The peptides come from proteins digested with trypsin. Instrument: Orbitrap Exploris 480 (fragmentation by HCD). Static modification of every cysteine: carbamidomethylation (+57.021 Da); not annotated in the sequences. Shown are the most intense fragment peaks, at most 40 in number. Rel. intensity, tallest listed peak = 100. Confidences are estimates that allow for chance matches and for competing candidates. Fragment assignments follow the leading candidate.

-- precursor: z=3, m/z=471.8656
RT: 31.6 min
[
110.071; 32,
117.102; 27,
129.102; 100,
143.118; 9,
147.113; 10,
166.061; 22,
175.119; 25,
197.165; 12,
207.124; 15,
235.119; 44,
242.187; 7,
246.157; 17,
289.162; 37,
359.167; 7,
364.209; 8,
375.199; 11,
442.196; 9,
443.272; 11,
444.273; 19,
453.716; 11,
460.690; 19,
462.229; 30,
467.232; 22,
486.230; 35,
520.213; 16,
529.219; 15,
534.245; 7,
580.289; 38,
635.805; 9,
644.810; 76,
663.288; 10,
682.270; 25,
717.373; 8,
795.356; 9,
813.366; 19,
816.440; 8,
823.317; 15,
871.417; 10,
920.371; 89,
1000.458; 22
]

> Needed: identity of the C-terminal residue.
That is arginine (R).

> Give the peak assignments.
920.37 → y7
110.07 → immonium H
175.12 → y1
460.69 → y7++
520.21 → y8-H2O++
823.32 → y6
529.22 → y8++
663.29 → y5
534.25 → y4

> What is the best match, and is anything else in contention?
VCPHPCEAQCR
Estimated confidence: almost certain, 99%
Other contenders: -

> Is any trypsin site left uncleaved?
The peptide contains none.